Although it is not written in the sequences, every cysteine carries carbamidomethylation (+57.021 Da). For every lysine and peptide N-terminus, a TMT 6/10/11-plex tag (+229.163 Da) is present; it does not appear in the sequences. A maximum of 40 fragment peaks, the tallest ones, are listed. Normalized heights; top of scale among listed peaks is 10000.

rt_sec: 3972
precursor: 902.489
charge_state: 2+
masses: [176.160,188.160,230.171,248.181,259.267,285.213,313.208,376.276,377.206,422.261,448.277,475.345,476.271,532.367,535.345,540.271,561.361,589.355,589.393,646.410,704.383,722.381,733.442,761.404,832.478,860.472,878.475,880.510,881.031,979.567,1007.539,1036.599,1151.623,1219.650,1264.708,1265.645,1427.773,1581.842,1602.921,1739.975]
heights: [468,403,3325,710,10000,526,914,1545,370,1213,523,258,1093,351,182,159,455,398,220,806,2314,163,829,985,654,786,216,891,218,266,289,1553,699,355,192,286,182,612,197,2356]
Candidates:
- M(+15.99)YIDGVFSGGGVK: 99%
Chemical formula: C76[13C]8H132N16[15N]2O23S
Matched intensity: 46%
Species: Bacillus subtilis
Observed mass: 1802.963 Da
Residues whose order the peaks leave open: G5-V6
Peak assignments:
  230.171 whole tag
  704.383 b4-CH4SO
  1036.599 y9
  376.276 y1
  476.271 b2-CH4SO
  761.404 b5-CH4SO
  880.510 y7
  733.442 y6
  646.410 y5
  860.472 b6-CH4SO
  1151.623 y10
  589.355 b3-CH4SO
  377.206 b1
  532.367 y3
  1007.539 b7-CH4SO
  1265.645 b11-CH4SO
  475.345 y2
  589.393 y4
  1264.708 y11
  1427.773 y12
  540.271 b2

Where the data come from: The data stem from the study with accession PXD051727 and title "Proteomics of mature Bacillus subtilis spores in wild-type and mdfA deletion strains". Species of origin: Bacillus subtilis PY79. The sample: strain: PY79; material: mature spores; extract: high pH reversed-phase peptide fraction; fraction: 5. Cleaved with trypsin. The instrument was Orbitrap Fusion.